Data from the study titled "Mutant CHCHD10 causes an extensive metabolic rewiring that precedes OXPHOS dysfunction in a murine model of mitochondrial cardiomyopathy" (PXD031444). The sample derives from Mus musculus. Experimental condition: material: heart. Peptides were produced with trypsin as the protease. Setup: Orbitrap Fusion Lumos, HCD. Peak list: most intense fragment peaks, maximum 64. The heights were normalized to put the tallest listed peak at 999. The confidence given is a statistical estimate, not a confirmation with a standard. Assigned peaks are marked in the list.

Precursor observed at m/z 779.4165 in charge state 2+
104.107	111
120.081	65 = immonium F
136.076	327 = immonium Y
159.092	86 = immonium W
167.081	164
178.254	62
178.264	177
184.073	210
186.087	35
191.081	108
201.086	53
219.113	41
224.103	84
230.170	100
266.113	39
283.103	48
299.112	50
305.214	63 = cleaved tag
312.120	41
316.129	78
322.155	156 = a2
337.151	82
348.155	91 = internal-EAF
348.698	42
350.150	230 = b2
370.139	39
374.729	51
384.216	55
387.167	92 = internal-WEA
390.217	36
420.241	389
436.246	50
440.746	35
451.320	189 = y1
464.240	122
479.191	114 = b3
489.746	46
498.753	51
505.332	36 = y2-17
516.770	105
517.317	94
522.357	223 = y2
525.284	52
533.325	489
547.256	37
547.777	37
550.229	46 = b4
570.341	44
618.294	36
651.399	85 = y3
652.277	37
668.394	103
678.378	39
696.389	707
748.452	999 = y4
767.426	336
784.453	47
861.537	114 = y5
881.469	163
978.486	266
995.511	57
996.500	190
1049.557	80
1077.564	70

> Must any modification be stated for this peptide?
Yes, modified as follows: a TMTpro tag on K10.

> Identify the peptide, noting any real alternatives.
YWEAFLPEAK[TMTpro] [confident, 99%]

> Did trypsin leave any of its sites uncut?
Missed sites: 0.

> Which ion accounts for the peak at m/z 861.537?
The peak at m/z 861.537 comes from y5, that is, the last 5 residues (LPEAK), charge 1+.